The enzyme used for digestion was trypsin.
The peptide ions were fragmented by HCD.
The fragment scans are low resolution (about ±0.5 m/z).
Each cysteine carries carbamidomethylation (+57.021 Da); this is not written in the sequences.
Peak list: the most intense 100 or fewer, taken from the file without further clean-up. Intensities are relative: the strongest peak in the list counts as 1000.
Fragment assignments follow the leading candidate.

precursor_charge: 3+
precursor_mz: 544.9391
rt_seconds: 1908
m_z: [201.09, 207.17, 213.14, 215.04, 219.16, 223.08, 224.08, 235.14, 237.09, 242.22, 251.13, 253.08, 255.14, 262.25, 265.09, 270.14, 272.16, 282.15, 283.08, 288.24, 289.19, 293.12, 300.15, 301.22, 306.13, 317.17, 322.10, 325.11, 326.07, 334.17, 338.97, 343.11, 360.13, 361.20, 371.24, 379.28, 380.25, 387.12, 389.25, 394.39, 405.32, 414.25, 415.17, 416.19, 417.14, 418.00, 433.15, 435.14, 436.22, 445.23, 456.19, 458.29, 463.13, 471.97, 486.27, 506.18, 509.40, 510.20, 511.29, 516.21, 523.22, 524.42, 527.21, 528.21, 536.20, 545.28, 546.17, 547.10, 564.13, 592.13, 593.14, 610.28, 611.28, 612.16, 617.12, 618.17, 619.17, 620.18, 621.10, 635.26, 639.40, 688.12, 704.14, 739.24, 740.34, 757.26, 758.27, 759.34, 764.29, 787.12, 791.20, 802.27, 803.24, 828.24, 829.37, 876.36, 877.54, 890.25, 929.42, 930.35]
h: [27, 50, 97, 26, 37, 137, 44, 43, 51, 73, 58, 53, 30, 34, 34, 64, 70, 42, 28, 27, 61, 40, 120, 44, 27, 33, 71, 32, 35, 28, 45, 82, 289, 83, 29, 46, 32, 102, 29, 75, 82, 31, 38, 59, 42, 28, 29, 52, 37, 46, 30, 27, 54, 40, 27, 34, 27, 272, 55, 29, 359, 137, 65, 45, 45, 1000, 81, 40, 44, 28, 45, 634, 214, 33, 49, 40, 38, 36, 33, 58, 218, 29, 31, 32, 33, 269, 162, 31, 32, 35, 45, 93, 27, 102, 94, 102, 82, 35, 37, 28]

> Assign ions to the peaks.
289.19: y2+ +NR | 360.13: y3+ +A | 523.22: y4+ +Y | 610.28: y5+ +S | 757.26: y6+ +F | 828.24: y7+ +A | 929.42: y8+ +T | 242.22: b2+ +IK | 876.36: b8+ | 343.11: y3-NH3+ | 322.10: b3-NH3+ | 394.39: b7-H2O++ | 361.20: y3+ 13C | 524.42: y4+ 13C | 611.28: y5+ 13C | 758.27: y6+ 13C | 930.35: y8+ 13C

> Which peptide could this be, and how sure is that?
IKPDSYTAFSYANR [very high]